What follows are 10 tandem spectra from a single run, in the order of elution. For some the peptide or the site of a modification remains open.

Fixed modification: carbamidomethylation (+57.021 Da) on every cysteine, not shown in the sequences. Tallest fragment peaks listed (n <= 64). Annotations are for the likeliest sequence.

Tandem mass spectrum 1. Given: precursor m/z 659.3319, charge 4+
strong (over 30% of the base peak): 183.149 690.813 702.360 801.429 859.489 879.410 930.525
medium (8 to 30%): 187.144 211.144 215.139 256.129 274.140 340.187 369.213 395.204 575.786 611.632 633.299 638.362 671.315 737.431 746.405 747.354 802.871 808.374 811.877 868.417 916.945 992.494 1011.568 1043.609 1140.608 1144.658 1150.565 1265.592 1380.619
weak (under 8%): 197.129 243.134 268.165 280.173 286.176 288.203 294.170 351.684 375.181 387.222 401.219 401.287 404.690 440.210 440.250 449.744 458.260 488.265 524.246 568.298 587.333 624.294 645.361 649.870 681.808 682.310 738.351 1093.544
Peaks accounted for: y3+ 395.204, y4+ 524.246, y5+ 671.315, y6+ 808.374, y6++ 404.690, y7+ 879.410, y7++ 440.210, y8+ 992.494, y9+ 1093.544, y10+ 1150.565, y10++ 575.786, y11+ 1265.592, y11++ 633.299, y12+ 1380.619, y12++ 690.813, y13++ 747.354, y14++ 811.877, y15++ 868.417, y16++ 916.945, y16+++ 611.632, b3+ 375.181, b4+ 488.265, b5+ 587.333, b5++ 294.170, b6+ 702.360, b6++ 351.684, b7+ 801.429, b7++ 401.219, b8++ 449.744, b9+ 1011.568, b10+ 1140.608, y11-H2O++ 624.294, y12-H2O++ 681.808, y13-H2O++ 738.351, y14-H2O++ 802.871, b6-CH4SO+ 638.362, b7-CH4SO+ 737.431, internal PI-CO 183.149, internal TI-CO 187.144, internal VP 197.129, internal PI 211.144, internal TI 215.139, internal IE 243.134, internal TIA-H2O 268.165, internal TIA 286.176, internal PIE 340.187, internal PIELD 568.298, y12-H2O++ isotope 682.310
ID: RAM[Oxidation]IVDVPIELDN[Deamidated]GTIAHFEGYR at M+1
P(correct): 0.90
Formula: C116H181N31O37S
Share of listed intensity explained: 79%
Protein: Glutamate dehydrogenase (gdhA1, Q0KEF0)
Residues: 57-79
Species: Cupriavidus necator
Observed mass: 2633.298 Da (M+1 peak)
Order not shown by the fragments: R1-M3, G21-R23

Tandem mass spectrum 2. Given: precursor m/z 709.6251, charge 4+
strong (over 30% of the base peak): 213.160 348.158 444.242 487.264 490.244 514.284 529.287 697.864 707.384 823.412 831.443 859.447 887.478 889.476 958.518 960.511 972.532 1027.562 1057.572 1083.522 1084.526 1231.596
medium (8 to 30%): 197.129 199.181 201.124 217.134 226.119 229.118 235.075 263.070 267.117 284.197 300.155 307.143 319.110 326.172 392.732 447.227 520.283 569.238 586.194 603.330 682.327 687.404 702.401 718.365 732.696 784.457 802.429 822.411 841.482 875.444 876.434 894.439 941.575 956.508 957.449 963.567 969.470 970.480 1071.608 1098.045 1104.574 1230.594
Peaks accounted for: y7+ 887.478, y7++ 444.242, y8+ 958.518, y9+ 1057.572, y9++ 529.287, b2+ 213.160, y9-H2O++ 520.283
ID: VLDNNVISNHWLIQMVAPQMIDRK at M+1
P(correct): 0.50
Lower-ranked matches: none of these (0.50)
Observed mass: 2834.471 Da (M+1 peak)

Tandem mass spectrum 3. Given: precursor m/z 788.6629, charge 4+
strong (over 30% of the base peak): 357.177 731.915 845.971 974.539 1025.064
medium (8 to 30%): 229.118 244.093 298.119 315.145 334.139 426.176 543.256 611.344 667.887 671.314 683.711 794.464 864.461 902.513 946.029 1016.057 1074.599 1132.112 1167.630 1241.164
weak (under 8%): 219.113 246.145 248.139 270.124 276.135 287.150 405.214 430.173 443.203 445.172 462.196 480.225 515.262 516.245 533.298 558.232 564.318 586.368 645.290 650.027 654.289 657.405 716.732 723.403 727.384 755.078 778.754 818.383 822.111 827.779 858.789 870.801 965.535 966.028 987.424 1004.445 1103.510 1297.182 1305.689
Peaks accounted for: y6+ 586.368, y7+ 657.405, y8+ 794.464, y10++ 533.298, y12++ 611.344, y13++ 667.887, y14++ 731.915, y16++ 845.971, y16+++ 564.318, y17++ 902.513, y18++ 946.029, y19++ 974.539, y19+++ 650.027, y20++ 1025.064, y20+++ 683.711, y21++ 1074.599, y21+++ 716.732, y22++ 1132.112, y22+++ 755.078, y23++ 1167.630, y23+++ 778.754, y24++ 1241.164, y24+++ 827.779, b2+ 229.118, b3+ 357.177, b4+ 543.256, b5+ 671.314, b6+ 818.383, b8+ 1004.445, b9+ 1103.510, y14-NH3++ 723.403, y19-H2O++ 965.535, y19-NH3++ 966.028, y20-H2O++ 1016.057, b5-NH3+ 654.289, b8-NH3+ 987.424, a4+ 515.262, internal FA 219.113, internal N[Deamidated]Q 244.093, internal QF-CO 248.139, internal QF 276.135, internal QW-CO 287.150, internal QW 315.145, internal FAD 334.139, internal N[Deamidated]QW 430.173, internal QWQ 443.203, internal QFAD 462.196, internal N[Deamidated]QWQ 558.232
ID: LN[Deamidated]QWQFADVTGSLIDQLGVRDHAAGVALR
P(correct): 0.95
Formula: C139H219N41O43
Share of listed intensity explained: 88%
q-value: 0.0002
Protein: Alkyl hydroperoxide reductase C (H16_A1460, Q0KBM6)
Residues: 102-130
Species: Cupriavidus necator
Observed mass: 3150.622 Da
Order not shown by the fragments: L1-N2, I14-D15, G18-V19, R20-D21, A24-R29

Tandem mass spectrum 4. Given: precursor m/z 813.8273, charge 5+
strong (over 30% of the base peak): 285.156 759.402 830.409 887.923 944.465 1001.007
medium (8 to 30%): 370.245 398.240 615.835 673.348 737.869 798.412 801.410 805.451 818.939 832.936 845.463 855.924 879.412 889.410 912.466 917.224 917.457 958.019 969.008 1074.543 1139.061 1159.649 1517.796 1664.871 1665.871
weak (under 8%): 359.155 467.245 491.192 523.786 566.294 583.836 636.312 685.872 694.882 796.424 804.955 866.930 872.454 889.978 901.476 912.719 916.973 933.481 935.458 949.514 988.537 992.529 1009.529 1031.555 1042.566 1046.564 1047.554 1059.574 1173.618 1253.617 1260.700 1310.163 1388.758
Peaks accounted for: y6+ 636.312, y11++ 615.835, y12++ 673.348, y13++ 737.869, y15++ 830.409, y16++ 887.923, y17++ 944.465, y18++ 1001.007, y19++ 1074.543, y20++ 1139.061, y22++ 1253.617, y23++ 1310.163, b3+ 285.156, b4+ 398.240, b17++ 958.019, b18++ 1031.555, y11-CH4SO++ 583.836, y15-CH4SO++ 798.412, y16-CH4SO++ 855.924, y16-NH3++ 879.412, y17-CH4SO++ 912.466, y17-H2O++ 935.458, y18-CH4SO++ 969.008, a4+ 370.245, internal TQE 359.155
ID: AVNIPTDQQILHILTQEFIIDGQEDVREPIGM[Oxidation]SGIR at M+3
P(correct): 0.90
Formula: C177H289N49O58S
Share of listed intensity explained: 64%
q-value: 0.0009
Protein: Cell division protein FtsA (ftsA, Q0K6M8)
Residues: 117-152
Species: Cupriavidus necator
Observed mass: 4064.100 Da (M+3 peak)
Order not shown by the fragments: A1-N3, P5-I13, T15-Q16, G22-Q23, V26-I30, G31-R36

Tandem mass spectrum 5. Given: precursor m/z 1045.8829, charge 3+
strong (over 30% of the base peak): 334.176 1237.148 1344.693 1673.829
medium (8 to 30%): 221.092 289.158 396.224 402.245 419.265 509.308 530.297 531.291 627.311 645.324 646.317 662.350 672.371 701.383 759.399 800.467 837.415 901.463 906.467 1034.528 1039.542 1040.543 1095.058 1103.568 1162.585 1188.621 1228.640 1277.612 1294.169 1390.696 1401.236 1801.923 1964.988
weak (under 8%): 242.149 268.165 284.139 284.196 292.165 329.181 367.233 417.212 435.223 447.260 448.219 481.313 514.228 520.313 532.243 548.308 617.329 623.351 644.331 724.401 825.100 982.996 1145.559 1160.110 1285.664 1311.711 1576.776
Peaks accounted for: y3+ 289.158, y4+ 402.245, y5+ 531.291, y6+ 646.317, y8+ 906.467, y9+ 1034.528, y10+ 1162.585, y11+ 1277.612, y12+ 1390.696, y13+ 1576.776, y14+ 1673.829, y14++ 837.415, y15+ 1801.923, y15++ 901.463, y16+ 1964.988, y16++ 982.996, y17++ 1039.542, y18++ 1103.568, y19++ 1160.110, y21++ 1237.148, y22++ 1294.169, y23++ 1344.693, y24++ 1401.236, b2+ 221.092, b3+ 334.176, b4+ 447.260, b5+ 548.308, b6+ 662.350, b7+ 759.399, b20++ 1188.621, y10-NH3+ 1145.559, y18-NH3++ 1095.058, y21-NH3++ 1228.640, y22-NH3++ 1285.664, b5-H2O+ 530.297, b6-NH3+ 645.324, b10-NH3+ 1040.543, a4+ 419.265, a5+ 520.313, internal LQ 242.149, internal PGL 268.165, internal PW 284.139, internal GLL 284.196, internal YK 292.165, internal LTN 329.181, internal PGLQ 396.224, internal PGLQI 509.308, internal PGLQIY 672.371
ID: YGLLTNPGLQIYKPWLDQQFIDELGGR at M+1
P(correct): 0.99
Formula: C146H220N36O41
Share of listed intensity explained: 87%
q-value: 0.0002
Protein: Argininosuccinate synthase (argG, Q0JY61)
Residues: 143-169
Species: Cupriavidus necator
Observed mass: 3134.627 Da (M+1 peak)
Order not shown by the fragments: Y1-G2, G25-R27

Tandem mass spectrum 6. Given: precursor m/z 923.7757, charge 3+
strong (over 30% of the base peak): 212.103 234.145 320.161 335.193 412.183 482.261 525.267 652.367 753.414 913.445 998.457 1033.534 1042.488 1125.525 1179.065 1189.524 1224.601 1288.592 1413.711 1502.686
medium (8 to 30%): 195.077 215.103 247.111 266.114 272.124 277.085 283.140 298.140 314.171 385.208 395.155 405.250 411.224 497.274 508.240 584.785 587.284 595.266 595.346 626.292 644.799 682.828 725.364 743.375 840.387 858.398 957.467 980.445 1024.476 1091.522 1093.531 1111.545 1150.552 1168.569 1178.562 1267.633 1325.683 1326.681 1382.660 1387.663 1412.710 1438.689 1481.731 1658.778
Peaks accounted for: y2+ 234.145, y3+ 335.193, y4+ 482.261, y5+ 595.346, y6+ 652.367, y7+ 753.414, y8+ 913.445, y9+ 1042.488, y10+ 1189.524, y10++ 595.266, y11+ 1288.592, y11++ 644.799, y12+ 1387.663, y13+ 1502.686, y15+ 1658.778, b2+ 212.103, b3+ 283.140, b4+ 412.183, b5+ 525.267, b9+ 998.457, b10+ 1111.545, b11+ 1168.569, b12+ 1267.633, b13+ 1382.660, b14+ 1481.731, y9-H2O+ 1024.476, y10-CH4SO+ 1125.525, y11-CH4SO+ 1224.601, y13-CH4SO+ 1438.689, b2-NH3+ 195.077, b3-NH3+ 266.114, b4-NH3+ 395.155, b5-NH3+ 508.240, b9-H2O+ 980.445, b10-H2O+ 1093.531, b11-H2O+ 1150.552, a5+ 497.274, internal VD 215.103, internal VM[Oxidation] 247.111, internal GVD 272.124, internal M[Oxidation]E 277.085, internal PAE 298.140, internal AEL 314.171, internal LGVD 385.208, internal PAEL 411.224, internal PW[Trp->Kynurenin]GEL 587.284
ID: NPAELPW[Trp->Kynurenin]GELGVDVVM[Oxidation]ECTGLFTSK
P(correct): 0.85
Lower-ranked matches: none of these (0.15)
Formula: C121H189N29O41S2
Share of listed intensity explained: 80%
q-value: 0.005
Observed mass: 2768.305 Da
Order not shown by the fragments: N1-P2, P6-E9, S24-K25

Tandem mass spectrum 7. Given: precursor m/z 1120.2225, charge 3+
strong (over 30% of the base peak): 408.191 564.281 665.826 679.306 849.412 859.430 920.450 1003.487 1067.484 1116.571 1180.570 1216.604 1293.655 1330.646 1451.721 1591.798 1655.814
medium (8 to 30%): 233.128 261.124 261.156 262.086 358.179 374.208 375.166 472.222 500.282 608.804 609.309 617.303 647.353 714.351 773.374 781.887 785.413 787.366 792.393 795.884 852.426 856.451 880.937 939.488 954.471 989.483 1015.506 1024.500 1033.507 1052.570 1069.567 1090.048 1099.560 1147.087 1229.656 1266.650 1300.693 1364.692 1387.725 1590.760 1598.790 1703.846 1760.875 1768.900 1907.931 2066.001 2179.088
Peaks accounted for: y2+ 261.156, y10+ 1067.484, y11+ 1180.570, y12+ 1293.655, y13+ 1364.692, y14+ 1451.721, y15+ 1598.790, y16+ 1655.814, y17+ 1768.900, b4+ 500.282, b5+ 647.353, b7+ 859.430, b9+ 1069.567, b10+ 1216.604, b10++ 608.804, b11+ 1330.646, b11++ 665.826, b12++ 714.351, b13+ 1590.760, b13++ 795.884, b14+ 1703.846, b14++ 852.426, b15+ 1760.875, b15++ 880.937, b16+ 1907.931, b16++ 954.471, b18+ 2066.001, b18++ 1033.507, b19+ 2179.088, b19++ 1090.048, b11-CH4SO+ 1266.650, b13-NH3++ 787.366, b18-H2O++ 1024.500, internal PY-CO 233.128, internal PY 261.124, internal M[Oxidation]N 262.086, internal PLM[Oxidation] 358.179, internal PYL 374.208, internal NPY 375.166, internal PLM[Oxidation]N 472.222, b10++ isotope 609.309
ID: IETRFPDPLM[Oxidation]NPYLGFSALLMAGLDGVM[Dioxidation]NK
P(correct): 0.40
Lower-ranked matches: IETRFPDPLM[Oxidation]NPYLGFSALLM[Dioxidation]AGLDGVMNK (0.40); none of these (0.20)
Positional isomers that this scan does not fully resolve.
Observed mass: 3357.646 Da

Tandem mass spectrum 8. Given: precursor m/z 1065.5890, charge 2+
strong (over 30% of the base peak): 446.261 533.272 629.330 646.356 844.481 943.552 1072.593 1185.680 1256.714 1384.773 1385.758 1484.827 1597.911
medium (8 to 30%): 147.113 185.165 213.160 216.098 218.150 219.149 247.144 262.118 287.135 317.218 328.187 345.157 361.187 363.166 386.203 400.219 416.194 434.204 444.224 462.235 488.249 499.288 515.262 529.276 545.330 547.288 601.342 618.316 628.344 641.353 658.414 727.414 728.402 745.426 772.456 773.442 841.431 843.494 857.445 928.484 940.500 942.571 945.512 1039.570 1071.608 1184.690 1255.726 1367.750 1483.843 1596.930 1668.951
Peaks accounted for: y1+ 147.113, y2+ 218.150, y3+ 317.218, y4+ 446.261, y5+ 545.330, y6+ 658.414, y7+ 773.442, y8+ 844.481, y9+ 943.552, y10+ 1072.593, y11+ 1185.680, y12+ 1256.714, y13+ 1385.758, y14+ 1484.827, y15+ 1597.911, y16+ 1668.951, b2+ 247.144, b3+ 361.187, b4+ 462.235, b5+ 533.272, b6+ 646.356, b7+ 745.426, b9+ 945.512, y13-H2O+ 1367.750, b4-H2O+ 444.224, b5-H2O+ 515.262, b6-H2O+ 628.344, b6-NH3+ 629.330, b7-H2O+ 727.414, b7-NH3+ 728.402, b8-NH3+ 857.445, b9-NH3+ 928.484, a2+ 219.149, internal LV-CO 185.165, internal LV 213.160, internal NT 216.098, internal FN 262.118, internal NTA 287.135, internal N[Deamidated]LV 328.187, internal FNT-H2O 345.157, internal FNT 363.166, internal NTAL 400.219, internal FNTA 434.204
ID: VFNTALVEALEVAN[Deamidated]LVEVAK
P(correct): 0.98
Formula: C97H160N22O31
Share of listed intensity explained: 77%
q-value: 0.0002
Protein: Succinate dehydrogenase flavoprotein subunit (sdhA, Q0K8F9)
Residues: 509-528
Species: Cupriavidus necator
Observed mass: 2129.163 Da
Order not shown by the fragments: V1-F2

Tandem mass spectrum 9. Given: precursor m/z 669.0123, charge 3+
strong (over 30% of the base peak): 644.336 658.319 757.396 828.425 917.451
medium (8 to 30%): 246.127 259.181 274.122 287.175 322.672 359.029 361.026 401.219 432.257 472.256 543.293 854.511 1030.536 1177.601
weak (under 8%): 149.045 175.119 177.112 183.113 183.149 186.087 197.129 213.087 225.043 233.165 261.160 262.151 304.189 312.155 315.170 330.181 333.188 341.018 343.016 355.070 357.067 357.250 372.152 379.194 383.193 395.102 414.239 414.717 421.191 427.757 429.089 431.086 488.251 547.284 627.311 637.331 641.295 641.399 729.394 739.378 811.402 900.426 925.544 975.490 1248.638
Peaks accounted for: y1+ 175.119, y2+ 262.151, y3+ 333.188, y4+ 432.257, y5+ 547.284, y6+ 644.336, y6++ 322.672, y8+ 917.451, y9+ 1030.536, y10+ 1177.601, y11+ 1248.638, b2+ 287.175, b3+ 401.219, b4+ 472.256, b5+ 543.293, b6+ 658.319, b8+ 828.425, b9+ 975.490, y6-NH3+ 627.311, y8-NH3+ 900.426, b6-NH3+ 641.295, b7-H2O+ 739.378, b8-NH3+ 811.402, a2+ 259.181, internal NA 186.087, internal PD 213.087, internal FL-CO 233.165, internal LC-CO 246.127, internal FL 261.160, internal LC 274.122, internal PDV 312.155, internal NAAD 372.152, internal PDVA 383.193, internal FLC 421.191
ID: [Delta:H(2)C(2)]-FLNAADVAFLCLPDVASR
P(correct): 0.85
Lower-ranked matches: none of these (0.15)
Share of listed intensity explained: 76%
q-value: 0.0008
Protein: N-acetyl-gamma-glutamyl-phosphate reductase (argC1, Q0KF49)
Residues: 47-64
Species: Cupriavidus necator
Observed mass: 2004.015 Da
Order not shown by the fragments: F1-L2, C11-L12

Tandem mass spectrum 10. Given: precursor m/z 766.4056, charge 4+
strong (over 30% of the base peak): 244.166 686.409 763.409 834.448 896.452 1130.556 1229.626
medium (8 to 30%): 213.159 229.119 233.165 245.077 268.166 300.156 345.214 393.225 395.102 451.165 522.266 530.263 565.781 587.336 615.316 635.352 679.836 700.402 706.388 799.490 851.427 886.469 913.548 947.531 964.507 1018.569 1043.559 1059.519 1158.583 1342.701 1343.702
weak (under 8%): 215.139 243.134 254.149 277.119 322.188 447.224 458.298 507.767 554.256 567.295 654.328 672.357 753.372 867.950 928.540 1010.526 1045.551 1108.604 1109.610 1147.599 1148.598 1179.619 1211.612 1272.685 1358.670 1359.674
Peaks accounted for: y2+ 244.166, y3+ 345.214, y4+ 458.298, y5+ 587.336, y6+ 686.409, y7+ 799.490, y8+ 928.540, y9+ 1043.559, y10+ 1158.583, y11+ 1229.626, y11++ 615.316, b2+ 213.159, b10+ 1108.604, b12+ 1342.701, y11-H2O+ 1211.612, internal AVE 300.156, internal AVEF 447.224, internal PPIQM 567.295, internal PPIQMS 654.328, b10+ isotope 1109.610, b12+ isotope 1343.702
ID: LVPPIQMSLEYAVEFIADDELVELTPK at M+3
P(correct): 0.99
Formula: C141H223N29O44S
Share of listed intensity explained: 35%
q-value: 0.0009
Protein: Large ribosomal subunit assembly factor BipA (typA, Q0K9D1)
Residues: 558-584
Species: Cupriavidus necator
Observed mass: 3061.593 Da (M+3 peak)
Order not shown by the fragments: L1-V2, P3-E10, Y11-A12, V13-I16, P26-K27

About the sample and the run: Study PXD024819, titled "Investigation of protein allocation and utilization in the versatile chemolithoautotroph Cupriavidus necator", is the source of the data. The sample was obtained from Cupriavidus necator H16. Sample conditions: strain: H16 (DSM 428); genome: GCA_000009285.2; material: whole cells; setting: chemostat steady state; medium: minimal medium, ammonium limitation (fructose carbon source); dilution rate: 0.25 per hour. The digestion used trypsin. Instrument: Q Exactive HF; fragmentation: HCD.